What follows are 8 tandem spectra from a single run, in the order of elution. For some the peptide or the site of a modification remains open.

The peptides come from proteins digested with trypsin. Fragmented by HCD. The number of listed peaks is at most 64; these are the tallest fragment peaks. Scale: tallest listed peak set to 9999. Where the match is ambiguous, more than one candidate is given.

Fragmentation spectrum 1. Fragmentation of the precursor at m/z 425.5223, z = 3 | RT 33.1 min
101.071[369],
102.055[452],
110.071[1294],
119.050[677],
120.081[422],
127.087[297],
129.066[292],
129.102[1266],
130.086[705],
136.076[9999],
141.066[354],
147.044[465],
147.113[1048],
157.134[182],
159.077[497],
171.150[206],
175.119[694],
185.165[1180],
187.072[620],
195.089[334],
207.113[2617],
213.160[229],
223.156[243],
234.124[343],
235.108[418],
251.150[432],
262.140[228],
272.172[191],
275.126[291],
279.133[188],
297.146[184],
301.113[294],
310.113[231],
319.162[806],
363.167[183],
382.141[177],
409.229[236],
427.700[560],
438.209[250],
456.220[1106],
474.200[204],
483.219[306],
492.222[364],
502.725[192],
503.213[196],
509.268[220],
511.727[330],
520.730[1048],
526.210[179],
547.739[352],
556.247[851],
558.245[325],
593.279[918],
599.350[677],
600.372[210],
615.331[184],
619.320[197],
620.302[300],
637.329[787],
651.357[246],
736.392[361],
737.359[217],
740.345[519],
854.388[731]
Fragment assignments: y(1) 147.113 | y(2) 262.140 | y(3) 319.162 | y(4) 456.220 | y(5) 593.279 | y(5)++ 297.146 | y(6) 740.345 | y(7) 854.388 | y(7)++ 427.700 | y(8)++ 492.222 | y(9)++ 520.730 | y(10)++ 556.247 | b(2) 235.108 | y(1)-H2O 129.102 | y(1)-NH3 130.086 | y(4)-H2O 438.209 | y(8)-H2O++ 483.219 | y(9)-H2O++ 511.727 | y(10)-NH3++ 547.739 | a(2) 207.113 | int(AG-CO) 101.071 | int(AG) 129.066 | int(GE-CO) 159.077 | int(GE) 187.072 | int(HG) 195.089 | int(HH) 275.126 | int(GEN) 301.113 | int(HGD) 310.113 | immonium E 102.055 | immonium H 110.071 | immonium F 120.081 | immonium Y 136.076
Interpretation: YAGENFHHGDK [99%]
Mods: none; Theoretical neutral mass: 1273.5476 Da; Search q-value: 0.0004; Residues the ladder does not order: none

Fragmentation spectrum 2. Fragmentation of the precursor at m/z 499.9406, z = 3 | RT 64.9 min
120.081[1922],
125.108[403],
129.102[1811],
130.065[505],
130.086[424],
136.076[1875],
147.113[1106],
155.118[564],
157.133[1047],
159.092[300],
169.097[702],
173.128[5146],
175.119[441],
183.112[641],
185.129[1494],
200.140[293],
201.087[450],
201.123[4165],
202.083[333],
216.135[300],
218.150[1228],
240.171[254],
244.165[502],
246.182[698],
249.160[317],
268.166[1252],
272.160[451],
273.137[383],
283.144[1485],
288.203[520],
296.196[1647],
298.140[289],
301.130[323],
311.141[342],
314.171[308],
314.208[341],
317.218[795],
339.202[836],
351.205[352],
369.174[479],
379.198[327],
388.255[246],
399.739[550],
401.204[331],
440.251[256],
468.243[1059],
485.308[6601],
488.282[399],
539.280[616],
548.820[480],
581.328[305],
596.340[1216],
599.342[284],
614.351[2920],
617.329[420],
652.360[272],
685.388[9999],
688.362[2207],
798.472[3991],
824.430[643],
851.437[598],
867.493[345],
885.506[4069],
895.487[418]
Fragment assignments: y(1) 147.113 | y(2) 246.182 | y(11)++ 548.820 | y(12)++ 599.342 | b(2) 301.130 | y(1)-H2O 129.102 | y(1)-NH3 130.086 | y(4)-H2O 440.251 | a(2) 273.137 | immonium W 159.092
Interpretation: NWTPGAATIKPDVK [40%]; else something unlisted [60%]

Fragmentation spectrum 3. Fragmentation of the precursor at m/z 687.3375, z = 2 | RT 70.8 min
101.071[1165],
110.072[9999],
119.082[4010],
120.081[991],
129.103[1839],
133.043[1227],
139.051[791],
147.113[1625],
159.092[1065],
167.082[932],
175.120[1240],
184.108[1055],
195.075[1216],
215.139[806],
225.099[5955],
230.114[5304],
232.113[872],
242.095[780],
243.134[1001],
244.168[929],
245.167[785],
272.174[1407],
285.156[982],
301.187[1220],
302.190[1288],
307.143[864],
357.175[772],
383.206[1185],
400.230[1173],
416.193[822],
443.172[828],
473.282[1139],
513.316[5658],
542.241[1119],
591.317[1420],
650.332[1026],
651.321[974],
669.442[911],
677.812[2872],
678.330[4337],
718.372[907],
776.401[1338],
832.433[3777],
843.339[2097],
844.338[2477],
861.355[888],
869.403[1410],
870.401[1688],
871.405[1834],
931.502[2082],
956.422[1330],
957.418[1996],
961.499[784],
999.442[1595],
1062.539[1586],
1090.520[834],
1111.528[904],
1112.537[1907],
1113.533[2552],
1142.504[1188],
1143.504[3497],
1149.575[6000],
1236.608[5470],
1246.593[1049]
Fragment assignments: y(1) 175.120 | y(3) 400.230 | y(4) 513.316 | y(7) 832.433 | y(8) 931.502 | y(9) 1062.539 | y(10) 1149.575 | y(11) 1236.608 | b(2) 225.099 | b(4) 443.172 | b(5) 542.241 | b(8) 861.355 | y(3)-NH3 383.206 | b(8)-H2O 843.339 | precursor-H2O++ 678.330 | immonium Q 101.071 | immonium H 110.072 | immonium F 120.081
Interpretation: HSSMVGFDLPQR [99%]
Mods: none; Theoretical neutral mass: 1372.6558 Da; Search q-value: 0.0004; Residues the ladder does not order: G6-D8, P10-Q11

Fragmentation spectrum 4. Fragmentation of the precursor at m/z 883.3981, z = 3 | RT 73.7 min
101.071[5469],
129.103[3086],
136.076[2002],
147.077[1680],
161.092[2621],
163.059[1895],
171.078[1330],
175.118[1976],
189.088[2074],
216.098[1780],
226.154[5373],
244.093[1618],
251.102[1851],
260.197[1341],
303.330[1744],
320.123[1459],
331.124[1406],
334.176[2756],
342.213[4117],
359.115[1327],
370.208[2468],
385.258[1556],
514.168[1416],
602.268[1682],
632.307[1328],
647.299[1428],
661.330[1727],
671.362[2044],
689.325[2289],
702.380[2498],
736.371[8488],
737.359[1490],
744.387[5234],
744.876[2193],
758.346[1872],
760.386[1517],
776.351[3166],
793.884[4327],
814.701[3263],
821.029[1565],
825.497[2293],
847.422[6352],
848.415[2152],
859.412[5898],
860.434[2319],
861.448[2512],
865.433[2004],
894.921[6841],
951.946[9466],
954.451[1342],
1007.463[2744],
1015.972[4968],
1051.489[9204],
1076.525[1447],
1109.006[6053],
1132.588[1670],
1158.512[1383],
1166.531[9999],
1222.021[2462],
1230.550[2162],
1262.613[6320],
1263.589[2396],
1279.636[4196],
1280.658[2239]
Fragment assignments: y(1) 175.118 | y(3) 385.258 | y(7) 825.497 | y(13)++ 736.371 | y(14)++ 793.884 | y(15)++ 859.412 | y(16)++ 894.921 | y(17)++ 951.946 | y(18)++ 1015.972 | y(19)++ 1051.489 | y(20)++ 1109.006 | y(21)++ 1166.531 | y(22)++ 1230.550 | b(2) 189.088 | y(18)-NH3++ 1007.463 | y(22)-NH3++ 1222.021 | b(2)-H2O 171.078 | a(2) 161.092 | int(SQ) 216.098 | int(QD) 244.093 | int(SQD) 331.124 | int(QDD) 359.115 | immonium Q 101.071
Interpretation: TSQDDAQNAMDSMQGQDLNGRPLR [99%]
Mods: none; Theoretical neutral mass: 2647.1715 Da; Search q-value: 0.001; Residues the ladder does not order: T1-S2, S12-D17, L18-R21, P22-L23

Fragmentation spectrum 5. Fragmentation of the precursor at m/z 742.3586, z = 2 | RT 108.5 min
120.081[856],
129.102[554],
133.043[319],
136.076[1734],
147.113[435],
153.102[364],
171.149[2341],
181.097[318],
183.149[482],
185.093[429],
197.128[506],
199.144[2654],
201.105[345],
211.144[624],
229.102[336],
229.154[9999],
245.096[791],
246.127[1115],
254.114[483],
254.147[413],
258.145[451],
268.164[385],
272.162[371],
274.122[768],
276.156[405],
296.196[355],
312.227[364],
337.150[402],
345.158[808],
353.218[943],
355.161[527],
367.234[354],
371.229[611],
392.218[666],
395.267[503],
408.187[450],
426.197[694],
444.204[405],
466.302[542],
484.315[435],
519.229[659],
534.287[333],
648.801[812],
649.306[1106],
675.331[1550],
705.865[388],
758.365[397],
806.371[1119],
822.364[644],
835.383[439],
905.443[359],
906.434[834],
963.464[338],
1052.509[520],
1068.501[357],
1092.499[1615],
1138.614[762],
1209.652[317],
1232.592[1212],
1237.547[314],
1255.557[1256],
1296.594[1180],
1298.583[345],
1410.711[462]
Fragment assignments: y(2) 229.154 | y(3) 392.218 | b(2) 258.145 | b(3) 371.229 | b(4) 534.287 | b(7) 906.434 | b(8) 963.464 | b(9) 1092.499 | b(10) 1255.557 | y(2)-H2O 211.144 | b(3)-H2O 353.218 | b(10)-H2O 1237.547 | immonium Y 136.076
Interpretation: KEIYDWAGEYPL [99%]
Mods: none; Theoretical neutral mass: 1482.7031 Da; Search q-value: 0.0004; Residues the ladder does not order: K1-E2, D5-A7, P11-L12

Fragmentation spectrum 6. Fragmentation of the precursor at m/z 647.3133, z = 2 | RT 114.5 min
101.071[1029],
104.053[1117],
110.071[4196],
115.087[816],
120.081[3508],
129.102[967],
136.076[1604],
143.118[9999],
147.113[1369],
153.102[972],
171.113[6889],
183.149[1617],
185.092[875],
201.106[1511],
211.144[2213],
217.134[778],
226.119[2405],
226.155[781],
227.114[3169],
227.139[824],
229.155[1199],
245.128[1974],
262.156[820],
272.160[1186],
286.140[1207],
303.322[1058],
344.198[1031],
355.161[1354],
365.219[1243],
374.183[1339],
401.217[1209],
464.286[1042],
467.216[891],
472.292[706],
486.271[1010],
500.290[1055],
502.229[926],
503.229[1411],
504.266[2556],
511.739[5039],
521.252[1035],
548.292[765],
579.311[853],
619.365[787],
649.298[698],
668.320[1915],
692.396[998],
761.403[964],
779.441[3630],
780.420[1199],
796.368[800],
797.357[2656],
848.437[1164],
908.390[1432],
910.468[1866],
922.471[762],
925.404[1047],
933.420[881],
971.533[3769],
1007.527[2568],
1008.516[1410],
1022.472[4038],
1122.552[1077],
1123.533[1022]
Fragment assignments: y(2) 227.114 | y(3) 374.183 | y(4) 521.252 | y(5) 668.320 | y(6) 797.357 | y(8) 1022.472 | y(8)++ 511.739 | y(9) 1123.533 | b(2) 171.113 | b(3) 272.160 | y(7)-NH3 908.390 | y(8)-NH3++ 503.229 | b(2)-H2O 153.102 | a(2) 143.118 | int(PQ) 226.119 | int(PQE) 355.161 | int(PQEF) 502.229 | int(PQEFF) 649.298 | int(PQEFFF) 796.368 | immonium Q 101.071 | immonium H 110.071 | immonium F 120.081
Interpretation: GLTPQEFFFHA [99%]
Mods: none; Theoretical neutral mass: 1292.6190 Da; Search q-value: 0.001; Protein's organism: Candida albicans; Residues the ladder does not order: G1-L2, P4-Q5, H10-A11

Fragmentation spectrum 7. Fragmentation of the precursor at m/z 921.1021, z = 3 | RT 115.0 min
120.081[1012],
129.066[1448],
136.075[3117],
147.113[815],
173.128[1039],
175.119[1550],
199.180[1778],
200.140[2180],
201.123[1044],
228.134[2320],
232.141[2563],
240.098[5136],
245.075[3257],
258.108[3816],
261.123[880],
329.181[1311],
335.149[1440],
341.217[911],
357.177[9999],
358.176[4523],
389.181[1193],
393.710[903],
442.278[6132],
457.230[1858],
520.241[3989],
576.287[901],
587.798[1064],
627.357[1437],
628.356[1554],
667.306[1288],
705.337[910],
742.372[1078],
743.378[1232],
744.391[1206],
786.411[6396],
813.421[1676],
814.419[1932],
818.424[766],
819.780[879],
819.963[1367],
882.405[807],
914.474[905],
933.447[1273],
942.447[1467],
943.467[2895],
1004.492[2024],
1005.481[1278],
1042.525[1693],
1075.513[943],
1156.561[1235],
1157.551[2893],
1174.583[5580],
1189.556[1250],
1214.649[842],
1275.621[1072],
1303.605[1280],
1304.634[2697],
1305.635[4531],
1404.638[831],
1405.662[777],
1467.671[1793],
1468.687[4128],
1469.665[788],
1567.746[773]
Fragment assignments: y(1) 175.119 | y(2) 335.149 | y(4) 576.287 | y(5) 705.337 | y(6) 818.424 | y(7) 933.447 | y(8) 1004.492 | y(9) 1075.513 | y(10) 1189.556 | y(12) 1404.638 | b(2) 245.075 | b(4) 457.230
Interpretation: DEIVLSGNSVEDVSQNAADLQ[Deamidated]QIC[Carbamidomethyl]R [85%]; else something unlisted [15%]
Mods: deamidation on Q21 and carbamidomethylation on C24; Theoretical neutral mass: 2760.2872 Da; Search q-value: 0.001; Residues the ladder does not order: D1-E2, I3-V4, L5-V13, S14-Q15, Q22-I23

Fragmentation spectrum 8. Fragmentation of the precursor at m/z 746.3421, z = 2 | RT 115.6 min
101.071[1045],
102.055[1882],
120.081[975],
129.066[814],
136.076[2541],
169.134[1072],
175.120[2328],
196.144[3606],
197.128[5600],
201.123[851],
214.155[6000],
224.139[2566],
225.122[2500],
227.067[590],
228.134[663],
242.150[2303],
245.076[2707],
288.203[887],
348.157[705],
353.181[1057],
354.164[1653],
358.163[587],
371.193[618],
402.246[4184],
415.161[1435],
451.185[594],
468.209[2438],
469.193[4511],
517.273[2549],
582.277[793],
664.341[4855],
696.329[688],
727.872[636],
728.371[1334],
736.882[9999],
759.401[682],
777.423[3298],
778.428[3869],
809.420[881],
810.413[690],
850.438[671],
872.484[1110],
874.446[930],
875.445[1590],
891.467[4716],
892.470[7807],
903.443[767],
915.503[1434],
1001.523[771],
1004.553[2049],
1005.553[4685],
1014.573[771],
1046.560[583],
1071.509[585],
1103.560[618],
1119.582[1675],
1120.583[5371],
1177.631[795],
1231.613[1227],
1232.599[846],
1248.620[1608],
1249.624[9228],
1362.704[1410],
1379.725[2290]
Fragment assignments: y(1) 175.120 | b(4) 451.185 | immonium F 120.081 | immonium Y 136.076
Interpretation: TADYDAAISDFFR [35%]; else something unlisted [65%]